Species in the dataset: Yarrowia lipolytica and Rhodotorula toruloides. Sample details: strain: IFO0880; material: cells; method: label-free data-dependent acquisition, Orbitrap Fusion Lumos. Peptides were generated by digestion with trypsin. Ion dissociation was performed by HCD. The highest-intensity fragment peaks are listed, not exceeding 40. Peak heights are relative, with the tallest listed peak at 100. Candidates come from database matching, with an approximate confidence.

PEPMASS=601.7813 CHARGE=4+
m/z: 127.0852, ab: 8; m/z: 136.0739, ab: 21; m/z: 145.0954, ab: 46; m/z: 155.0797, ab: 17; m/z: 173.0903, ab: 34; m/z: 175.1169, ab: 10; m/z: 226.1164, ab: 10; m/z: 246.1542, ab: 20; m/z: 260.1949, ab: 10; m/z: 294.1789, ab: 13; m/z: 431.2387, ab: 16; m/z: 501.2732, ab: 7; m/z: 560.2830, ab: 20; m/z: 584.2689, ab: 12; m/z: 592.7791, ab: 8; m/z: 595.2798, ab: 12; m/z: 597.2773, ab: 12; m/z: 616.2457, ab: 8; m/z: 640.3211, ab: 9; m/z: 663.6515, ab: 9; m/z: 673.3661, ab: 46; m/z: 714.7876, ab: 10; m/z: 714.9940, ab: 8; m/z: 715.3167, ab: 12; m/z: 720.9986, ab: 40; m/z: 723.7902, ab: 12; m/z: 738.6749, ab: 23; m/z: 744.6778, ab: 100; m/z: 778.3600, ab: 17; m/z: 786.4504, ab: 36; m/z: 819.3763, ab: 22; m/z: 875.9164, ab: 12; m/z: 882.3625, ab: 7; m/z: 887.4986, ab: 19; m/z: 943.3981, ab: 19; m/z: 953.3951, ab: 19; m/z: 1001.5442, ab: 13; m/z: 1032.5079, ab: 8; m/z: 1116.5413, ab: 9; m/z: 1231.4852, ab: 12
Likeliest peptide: no confident match
Observed mass: 2403.096 Da